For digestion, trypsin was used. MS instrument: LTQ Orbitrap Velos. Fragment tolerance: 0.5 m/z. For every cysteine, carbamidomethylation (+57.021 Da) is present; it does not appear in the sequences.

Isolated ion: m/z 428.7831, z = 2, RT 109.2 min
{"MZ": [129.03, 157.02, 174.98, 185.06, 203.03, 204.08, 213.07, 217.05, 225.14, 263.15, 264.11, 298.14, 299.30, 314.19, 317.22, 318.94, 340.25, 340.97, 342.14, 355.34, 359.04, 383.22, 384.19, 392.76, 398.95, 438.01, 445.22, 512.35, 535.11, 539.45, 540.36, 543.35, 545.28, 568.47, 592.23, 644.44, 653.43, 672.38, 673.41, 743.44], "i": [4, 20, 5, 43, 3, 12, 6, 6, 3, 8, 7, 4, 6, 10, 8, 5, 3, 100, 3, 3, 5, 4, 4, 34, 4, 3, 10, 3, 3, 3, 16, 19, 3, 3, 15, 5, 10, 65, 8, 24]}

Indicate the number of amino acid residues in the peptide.
8 residues in total.

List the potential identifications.
* LAELLLGK (almost certain)

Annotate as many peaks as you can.
129.03 [y1-H2O], 157.02 [a2], 185.06 [b2], 204.08 [y2], 314.19 [b3], 317.22 [y3], 512.35 [a5], 540.36 [b5], 543.35 [y5], 653.43 [b6], 672.38 [y6], 673.41 [y6 iso1], 743.44 [y7]

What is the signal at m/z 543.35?
m/z 543.35 is labelled y5, which refers to the last 5 residues (LLLGK), charge 1+.

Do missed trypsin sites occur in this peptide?
Missed cleavages: none.